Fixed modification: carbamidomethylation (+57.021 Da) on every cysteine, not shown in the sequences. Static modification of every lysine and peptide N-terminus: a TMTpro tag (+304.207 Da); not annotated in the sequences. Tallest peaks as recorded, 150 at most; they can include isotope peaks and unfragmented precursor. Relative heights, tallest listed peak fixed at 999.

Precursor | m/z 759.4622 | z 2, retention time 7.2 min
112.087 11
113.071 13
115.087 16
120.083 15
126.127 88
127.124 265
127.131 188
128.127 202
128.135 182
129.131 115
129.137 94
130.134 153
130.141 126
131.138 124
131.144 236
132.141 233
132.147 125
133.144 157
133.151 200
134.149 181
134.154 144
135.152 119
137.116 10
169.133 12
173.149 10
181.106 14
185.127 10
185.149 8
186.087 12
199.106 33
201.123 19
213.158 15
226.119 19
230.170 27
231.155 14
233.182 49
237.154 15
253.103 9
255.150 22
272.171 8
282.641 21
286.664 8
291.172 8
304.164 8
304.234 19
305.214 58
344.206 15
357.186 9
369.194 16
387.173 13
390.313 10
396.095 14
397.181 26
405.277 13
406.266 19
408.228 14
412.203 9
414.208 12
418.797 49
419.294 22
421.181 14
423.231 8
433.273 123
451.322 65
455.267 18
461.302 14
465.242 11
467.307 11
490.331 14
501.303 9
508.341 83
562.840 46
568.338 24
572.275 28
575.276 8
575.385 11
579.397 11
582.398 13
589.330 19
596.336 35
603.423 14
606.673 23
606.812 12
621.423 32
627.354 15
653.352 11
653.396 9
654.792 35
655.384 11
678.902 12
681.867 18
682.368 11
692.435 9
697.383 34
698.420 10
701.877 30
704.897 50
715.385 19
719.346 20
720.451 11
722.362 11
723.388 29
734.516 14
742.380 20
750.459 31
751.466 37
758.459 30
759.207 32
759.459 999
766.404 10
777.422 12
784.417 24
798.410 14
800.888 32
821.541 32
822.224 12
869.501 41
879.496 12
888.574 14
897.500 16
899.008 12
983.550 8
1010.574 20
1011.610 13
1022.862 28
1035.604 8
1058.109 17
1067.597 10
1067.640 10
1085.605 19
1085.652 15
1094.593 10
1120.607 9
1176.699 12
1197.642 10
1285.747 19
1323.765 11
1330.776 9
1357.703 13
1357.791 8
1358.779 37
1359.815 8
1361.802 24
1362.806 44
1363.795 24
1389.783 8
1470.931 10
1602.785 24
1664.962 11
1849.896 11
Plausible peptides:
1. QYTSLLGK: near certain
Elemental formula: C57[13C]14H118N12[15N]4O19
Error: -0.8 ppm
Bond coverage: 7 of 7
Organism: Homo sapiens
Fragment annotation: 759.459 -> precursor^2+; 127.124 -> reporter; 131.144 -> reporter; 132.141 -> reporter; 128.127 -> reporter; 133.151 -> reporter; 127.131 -> reporter; 128.135 -> reporter; 134.149 -> reporter; 133.144 -> reporter; 130.134 -> reporter; 134.154 -> reporter; 130.141 -> reporter; 132.147 -> reporter; 131.138 -> reporter; 433.273 -> b1; 135.152 -> reporter; 129.131 -> reporter; 129.137 -> reporter; 126.127 -> reporter; 508.341 -> y2; 451.322 -> y1; 305.214 -> tag ion; 869.501 -> a5; 596.336 -> b2; 697.383 -> b3; 821.541 -> y5; 621.423 -> y3; 750.459 -> precursor-18^2+; 568.338 -> a2; 784.417 -> b4; 1010.574 -> b6; 897.500 -> b5; 1085.652 -> y7; 490.331 -> y2-18; 734.516 -> y4; 405.277 -> a1; 879.496 -> b5-18; 1067.640 -> y7-18; 1067.597 -> b7; 766.404 -> b4-18

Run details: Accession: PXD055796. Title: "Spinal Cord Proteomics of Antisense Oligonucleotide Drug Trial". Species sampled: Homo sapiens. enzyme=trypsin. Spectra were recorded on Orbitrap Astral using HCD fragmentation.